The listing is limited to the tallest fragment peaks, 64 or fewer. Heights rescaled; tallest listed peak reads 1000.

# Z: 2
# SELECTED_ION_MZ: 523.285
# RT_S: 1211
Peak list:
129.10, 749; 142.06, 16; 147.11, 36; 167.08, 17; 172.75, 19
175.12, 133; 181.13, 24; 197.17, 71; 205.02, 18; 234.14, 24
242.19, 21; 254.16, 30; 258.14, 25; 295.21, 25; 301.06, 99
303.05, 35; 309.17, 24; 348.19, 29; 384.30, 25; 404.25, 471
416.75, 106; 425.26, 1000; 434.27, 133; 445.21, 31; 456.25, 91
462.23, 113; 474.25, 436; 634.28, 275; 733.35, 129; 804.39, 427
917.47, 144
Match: KLAVGDNNSK
Assignment confidence: 99%
Share of listed intensity explained: 42%; Backbone bonds with an ion: 8 of 9; Source protein: Ras GTPase-activating-like protein IQGAP1 (IQGAP1, P46940); Position in protein: 675-684; Protein's organism: Homo sapiens; Observed mass: 1044.555 Da; Order taken from the database: G5-D6
Fragment annotation: y1-H2O = 129.10, y1 = 147.11, y2 = 234.14, b2 = 242.19, b3-H2O = 295.21, y3 = 348.19, y4-NH3 = 445.21, y4 = 462.23, y6 = 634.28, y7 = 733.35, y8 = 804.39, y9 = 917.47

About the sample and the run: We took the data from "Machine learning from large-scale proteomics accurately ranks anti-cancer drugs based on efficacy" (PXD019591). This sample is of Homo sapiens origin. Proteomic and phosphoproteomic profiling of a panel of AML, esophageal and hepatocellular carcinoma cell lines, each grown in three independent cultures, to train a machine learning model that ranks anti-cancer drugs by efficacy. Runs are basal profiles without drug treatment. Sample details: material: cancer cell line. The peptides come from proteins digested with trypsin. The data come from Q Exactive Plus.